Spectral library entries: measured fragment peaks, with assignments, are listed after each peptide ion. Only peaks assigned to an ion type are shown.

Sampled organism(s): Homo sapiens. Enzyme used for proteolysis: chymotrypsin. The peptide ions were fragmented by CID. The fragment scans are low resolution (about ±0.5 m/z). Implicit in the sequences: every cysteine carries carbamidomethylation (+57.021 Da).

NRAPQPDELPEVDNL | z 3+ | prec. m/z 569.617
284.24	108	b5^2
342.22	230	b3
361.34	98	y3
455.00	165	b8^2
511.44	623	b9^2
559.84	196	b10^2
624.42	120	b11^2
673.82	143	b12^2
686.35	315	y6
731.55	164	b13^2
779.60	144	b14-H2O^2 or b7
788.70	999	b14^2
Assignment confidence: 0.99